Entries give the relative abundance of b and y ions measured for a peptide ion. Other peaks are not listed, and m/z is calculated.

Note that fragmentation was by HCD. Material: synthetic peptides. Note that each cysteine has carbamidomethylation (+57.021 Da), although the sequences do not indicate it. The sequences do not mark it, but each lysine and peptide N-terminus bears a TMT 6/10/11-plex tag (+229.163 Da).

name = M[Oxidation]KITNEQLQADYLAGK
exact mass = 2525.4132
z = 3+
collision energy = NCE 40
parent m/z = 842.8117
367.735|2% <b2^2+>
376.276|26% <y1>
377.206|3% <b1>
424.277|2% <b3^2+>
433.297|81% <y2>
474.801|2% <b4^2+>
504.334|100% <y3>
531.823|4% <b5^2+>
596.344|15% <b6^2+>
617.418|44% <y4>
660.373|26% <b7^2+>
716.915|7% <b8^2+>
734.464|3% <b2>
780.482|40% <y5>
780.945|4% <b9^2+>
816.463|3% <b10^2+>
847.548|2% <b3>
873.977|5% <b11^2+>
895.509|27% <y6>
966.546|27% <y7>
1062.638|1% <b5>
1075.615|2% <y15^2+>
1094.604|11% <y8>
1191.681|3% <b6>
1207.688|4% <y9>
1319.739|3% <b7>
1335.747|1% <y10>

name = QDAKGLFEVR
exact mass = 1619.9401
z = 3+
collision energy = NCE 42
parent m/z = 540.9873
120.081|16% <imm F>
175.119|69% <y1>
274.187|100% <y2>
358.229|14% <b1>
403.230|3% <y3>
451.279|7% <b4^2+>
473.256|33% <b2>
479.790|32% <b5^2+>
536.332|38% <b6^2+>
539.335|2% <y7^2+>
544.293|5% <b3>
550.298|5% <y4>
574.853|23% <y8^2+>
609.866|22% <b7^2+>
632.367|6% <y9^2+>
663.382|2% <y5>
674.387|26% <b8^2+>
720.404|7% <y6>
723.922|7% <b9^2+>

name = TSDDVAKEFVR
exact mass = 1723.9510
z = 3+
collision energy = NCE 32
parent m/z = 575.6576
175.119|41% <y1>
274.187|2% <y2>
331.218|6% <b1>
418.250|2% <b2>
421.256|17% <y3>
454.282|1% <y5^2+>
489.800|4% <y6^2+>
533.277|31% <b3>
539.335|100% <y7^2+>
550.298|5% <y4>
588.337|27% <b7^2+>
596.848|42% <y8^2+>
648.304|75% <b4>
652.859|48% <b8^2+>
654.361|7% <y9^2+>
697.878|11% <y10^2+>
726.393|37% <b9^2+>
747.372|6% <b5>
775.927|38% <b10^2+>
818.409|2% <b6>
1394.748|2% <y10>

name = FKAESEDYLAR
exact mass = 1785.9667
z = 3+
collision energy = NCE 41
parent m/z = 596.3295
175.119|64% <y1>
246.156|8% <y2>
359.240|5% <y3>
367.752|7% <b2^2+>
377.239|11% <b1>
403.270|5% <b3^2+>
467.792|15% <b4^2+>
511.308|7% <b5^2+>
522.303|58% <y4>
575.829|11% <b6^2+>
633.343|100% <b7^2+>
637.330|9% <y5>
705.875|4% <y10^2+>
714.874|10% <b8^2+>
766.373|2% <y6>
771.416|2% <b9^2+>
806.935|2% <b10^2+>
853.405|9% <y7>
982.448|3% <y8>
1053.485|7% <y9>
1265.678|3% <b7>

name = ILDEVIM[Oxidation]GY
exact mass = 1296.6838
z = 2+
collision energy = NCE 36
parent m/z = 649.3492
182.081|8% <y1>
239.103|6% <y2>
343.254|7% <b1>
386.138|10% <y3>
456.338|6% <b2>
571.365|25% <b3>
700.408|92% <b4>
799.476|100% <b5>
912.560|26% <b6>
1059.596|1% <b7>

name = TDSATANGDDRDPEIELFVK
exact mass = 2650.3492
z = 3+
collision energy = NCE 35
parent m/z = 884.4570
331.218|15% <b1>
376.276|100% <y1>
446.245|70% <b2>
475.344|40% <y2>
533.277|24% <b3>
604.314|24% <b4>
622.413|40% <y3>
667.313|19% <b11^2+>
705.362|25% <b5>
724.826|80% <b12^2+>
735.497|32% <y4>
737.927|44% <y10^2+>
776.399|17% <b6>
795.440|85% <y11^2+>
837.874|17% <b14^2+>
864.539|28% <y5>
881.465|7% <y13^2+>
890.442|19% <b7>
938.486|8% <y14^2+>
947.463|6% <b8>
958.937|36% <b16^2+>
977.623|18% <y6>
1015.479|16% <b17^2+>
1024.529|7% <y16^2+>
1060.047|7% <y17^2+>
1062.490|59% <b9>
1089.013|19% <b18^2+>
1103.563|29% <y18^2+>
1138.548|13% <b19^2+>
1161.077|7% <y19^2+>
1177.517|26% <b10>
1203.719|70% <y8>
1318.746|11% <y9>
1448.645|9% <b12>

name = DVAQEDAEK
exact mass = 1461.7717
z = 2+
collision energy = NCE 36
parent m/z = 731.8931
345.197|74% <b1>
376.276|69% <y1>
444.266|49% <b2>
515.303|47% <b3>
576.355|100% <y3>
691.382|23% <y4>
772.404|22% <b5>
820.425|20% <y5>
887.431|93% <b6>
948.484|23% <y6>
958.468|17% <b7>
1019.521|55% <y7>
1087.510|25% <b8>
1118.589|25% <y8>

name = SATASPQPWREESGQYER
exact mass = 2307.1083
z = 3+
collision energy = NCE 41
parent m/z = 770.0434
175.119|89% <y1>
304.162|6% <y2>
317.202|25% <b1>
388.239|28% <b2>
467.225|7% <y3>
489.287|39% <b3>
560.324|61% <b4>
647.356|100% <b5>
652.305|8% <y5>
718.831|8% <y11^2+>
739.337|29% <y6>
828.913|6% <b13^2+>
831.387|13% <y13^2+>
857.423|7% <b14^2+>
868.380|15% <y7>
872.468|31% <b7>
874.903|5% <y14^2+>
910.422|8% <y15^2+>
921.453|19% <b15^2+>
960.945|4% <y16^2+>
996.464|9% <y17^2+>
997.422|22% <y8>
1067.506|11% <b17^2+>

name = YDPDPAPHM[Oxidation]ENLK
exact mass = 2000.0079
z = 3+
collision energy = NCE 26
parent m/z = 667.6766
376.276|3% <y1>
489.360|1% <y2>
508.260|15% <b2>
508.773|3% <y6^2+>
557.300|41% <y7^2+>
561.775|3% <b8^2+>
592.818|1% <y8^2+>
603.403|3% <y3>
635.292|2% <b9^2+>
641.345|100% <y9^2+>
699.813|1% <b10^2+>
720.340|76% <b4>
732.445|5% <y4>
747.385|10% <y11^2+>
879.481|5% <y5>
888.430|13% <b6>
1016.540|1% <y6>
1113.592|1% <y7>

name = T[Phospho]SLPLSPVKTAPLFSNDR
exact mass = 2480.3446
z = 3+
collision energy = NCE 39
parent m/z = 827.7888
175.119|100% <y1>
290.146|6% <y2>
404.189|3% <y3>
411.184|25% <b1>
491.221|10% <y4>
498.216|9% <b2>
611.300|27% <b3>
638.289|7% <y5>
689.388|18% <y10^2+>
731.428|4% <b9^2+>
787.449|37% <y12^2+>
817.470|4% <b11^2+>
830.965|19% <y13^2+>
848.426|48% <y7>
887.507|5% <y14^2+>
919.463|25% <y8>
936.033|31% <y15^2+>
1020.511|28% <y9>
1036.091|6% <y17^2+>
1377.769|8% <y10>
1573.890|11% <y12>
1660.922|4% <y13>

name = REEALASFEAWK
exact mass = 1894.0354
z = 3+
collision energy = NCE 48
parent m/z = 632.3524
193.639|7% <b1^2+>
258.161|12% <b2^2+>
322.682|85% <b3^2+>
358.200|38% <b4^2+>
376.276|100% <y1>
386.271|16% <b1>
414.742|32% <b5^2+>
450.261|20% <b6^2+>
493.777|10% <b7^2+>
515.314|4% <b2>
562.355|34% <y2>
567.311|2% <b8^2+>
633.392|17% <y3>
644.357|19% <b3>
715.394|16% <b4>
762.435|5% <y4>
828.478|9% <b5>
899.515|4% <b6>
986.547|3% <b7>
1262.658|1% <b9>

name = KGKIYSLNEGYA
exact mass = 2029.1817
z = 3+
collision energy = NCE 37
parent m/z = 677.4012
253.118|49% <y2>
294.218|8% <b1^2+>
310.140|4% <y3>
501.357|22% <b3^2+>
557.899|30% <b4^2+>
587.428|9% <b1>
639.431|49% <b5^2+>
644.450|3% <b2>
682.947|93% <b6^2+>
739.489|39% <b7^2+>
796.511|100% <b8^2+>
861.032|46% <b9^2+>
889.543|74% <b10^2+>

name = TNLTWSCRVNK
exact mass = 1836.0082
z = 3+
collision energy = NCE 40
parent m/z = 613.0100
331.218|32% <b1>
373.248|7% <y4^2+>
376.276|69% <y1>
445.261|75% <b2>
453.263|8% <y5^2+>
490.319|83% <y2>
496.779|11% <y6^2+>
558.345|71% <b3>
589.387|71% <y3>
589.819|14% <y7^2+>
624.821|25% <b8^2+>
640.343|18% <y8^2+>
659.393|100% <b4>
674.356|5% <b9^2+>
696.885|14% <y9^2+>
731.377|13% <b10^2+>
753.906|34% <y10^2+>
845.472|29% <b5>
905.519|7% <y5>
932.504|21% <b6>
992.551|10% <y6>
1092.535|9% <b7>
1178.630|14% <y7>
1279.678|14% <y8>
1461.747|3% <b10>

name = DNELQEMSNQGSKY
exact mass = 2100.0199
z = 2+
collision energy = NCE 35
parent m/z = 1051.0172
345.197|55% <b1>
459.240|31% <b2>
539.339|27% <y2>
588.283|100% <b3>
626.371|22% <y3>
683.393|46% <y4>
701.367|56% <b4>
811.451|19% <y5>
829.425|47% <b5>
925.494|17% <y6>
958.468|49% <b6>
960.480|12% <b13^2+>
1012.526|26% <y7>
1089.508|19% <b7>
1143.567|18% <y8>
1176.540|8% <b8>
1272.609|14% <y9>
1290.583|8% <b9>
1400.668|7% <y10>
1418.642|3% <b10>
1513.752|6% <y11>